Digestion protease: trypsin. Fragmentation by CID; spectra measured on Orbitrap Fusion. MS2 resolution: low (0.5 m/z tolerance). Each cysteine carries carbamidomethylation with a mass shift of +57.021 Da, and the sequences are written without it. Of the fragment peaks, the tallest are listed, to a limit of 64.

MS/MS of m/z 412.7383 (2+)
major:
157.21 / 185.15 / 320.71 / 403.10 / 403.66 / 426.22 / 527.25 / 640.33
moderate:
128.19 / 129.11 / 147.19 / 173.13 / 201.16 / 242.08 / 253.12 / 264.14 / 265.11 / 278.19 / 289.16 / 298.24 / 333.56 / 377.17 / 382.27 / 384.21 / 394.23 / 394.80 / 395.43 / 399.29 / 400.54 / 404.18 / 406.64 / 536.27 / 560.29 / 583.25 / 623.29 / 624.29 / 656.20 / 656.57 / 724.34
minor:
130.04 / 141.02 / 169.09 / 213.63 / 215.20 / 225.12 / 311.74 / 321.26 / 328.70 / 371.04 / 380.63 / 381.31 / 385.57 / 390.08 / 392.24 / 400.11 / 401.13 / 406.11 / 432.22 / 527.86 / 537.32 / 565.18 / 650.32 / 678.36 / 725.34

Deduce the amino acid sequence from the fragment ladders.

Precursor record: m/z 412.7383 | charge 2+ | neutral mass 823.462 Da.

y series, read from the C-terminus, beginning at water plus a proton (19.018):
y2 289.16: +270.14 = maybe N + R; order not shown
y3 426.22: +137.06 = H
y4 527.25: +101.03 = T
y5 640.33: +113.08 = L/I
Beyond the last y ion, up to the whole peptide (MH+): 184.14 = maybe A + L/I, or P + S; order not shown

The b series is read from the N-terminus and starts from a proton (1.007):
b2 185.15: +184.14 = maybe A + L/I, or P + S; order not shown
b3 298.24: +113.09 = L/I
b4 399.29: +101.05 = T
b5 536.27: +136.98 = H
b6 650.32: +114.05 = N
Spacing between the final b ion and MH+ minus water: 156.14 = R

So far the sequence reads (184.14 Da)LTHNR, with masses in place of the unread parts. Read L as L or I.

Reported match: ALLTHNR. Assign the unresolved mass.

AL accounts for the 184.14 gap (calc. 184.121).
The whole peptide comes to 823.466 Da, against 823.462 measured.

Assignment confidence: 99%
Annotation: {"157.21": "a2+", "185.15": "b2+", "289.16": "y2+", "298.24": "b3+", "320.71": "y5++", "377.17": "y6++", "381.31": "b4-H2O+", "399.29": "b4+", "400.11": "b4+ isotope", "403.66": "precursor-H2O++", "426.22": "y3+", "527.25": "y4+", "536.27": "b5+", "623.29": "y5-NH3+", "624.29": "y5-NH3+ isotope", "640.33": "y5+", "650.32": "b6+"}